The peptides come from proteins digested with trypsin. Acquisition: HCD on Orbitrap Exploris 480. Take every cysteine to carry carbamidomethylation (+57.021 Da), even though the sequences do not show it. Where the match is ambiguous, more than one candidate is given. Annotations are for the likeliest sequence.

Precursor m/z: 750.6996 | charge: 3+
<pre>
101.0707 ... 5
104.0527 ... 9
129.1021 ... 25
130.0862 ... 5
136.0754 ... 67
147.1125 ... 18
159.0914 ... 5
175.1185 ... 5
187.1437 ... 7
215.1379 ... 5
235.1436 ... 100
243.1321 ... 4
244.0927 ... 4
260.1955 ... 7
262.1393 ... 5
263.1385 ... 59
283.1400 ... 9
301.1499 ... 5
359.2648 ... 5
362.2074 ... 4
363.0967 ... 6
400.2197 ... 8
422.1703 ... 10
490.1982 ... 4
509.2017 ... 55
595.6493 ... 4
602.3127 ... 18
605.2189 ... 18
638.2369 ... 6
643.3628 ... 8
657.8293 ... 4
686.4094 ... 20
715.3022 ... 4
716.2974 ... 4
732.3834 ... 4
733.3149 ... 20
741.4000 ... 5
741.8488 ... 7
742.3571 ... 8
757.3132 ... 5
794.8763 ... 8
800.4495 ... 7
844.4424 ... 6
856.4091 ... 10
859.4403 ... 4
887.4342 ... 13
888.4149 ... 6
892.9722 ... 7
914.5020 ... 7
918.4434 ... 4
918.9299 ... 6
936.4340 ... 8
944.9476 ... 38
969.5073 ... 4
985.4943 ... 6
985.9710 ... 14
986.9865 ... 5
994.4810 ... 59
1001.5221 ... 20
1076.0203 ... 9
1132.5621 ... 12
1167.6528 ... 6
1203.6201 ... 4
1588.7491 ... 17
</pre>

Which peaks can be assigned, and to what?
a2 at 235.1436; Y immonium at 136.0754; b2 at 263.1385; y18++ at 994.4810; y17++ at 944.9476; y1-H2O at 129.1021; y9 at 1001.5221; y6 at 686.4094; y1 at 147.1125; y14 at 1588.7491; y18-NH3++ at 985.9710; y16++ at 887.4342; y10 at 1132.5621; y19++ at 1076.0203; M immonium at 104.0527; y17-NH3++ at 936.4340; y14++ at 794.8763; VN(deam)GK internal at 400.2197; y8 at 914.5020; y2 at 260.1955; y7 at 800.4495; y3 at 359.2648; N(deam)GK internal at 301.1499; y1-NH3 at 130.0862; b3 at 362.2074

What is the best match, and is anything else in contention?
VYVN(deam)GKPNNMMSNNPTEVLK (0.99)

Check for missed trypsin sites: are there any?
None present.

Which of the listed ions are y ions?
y1, y2, y3, y6, y7, y8, y9, y10, y14, y16, y17, y18 and y19.

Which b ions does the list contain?
b2 and b3.

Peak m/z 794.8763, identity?
The ion y14++ accounts for m/z 794.8763: the last 14 residues (PNNMMSNNPTEVLK), charge 2+.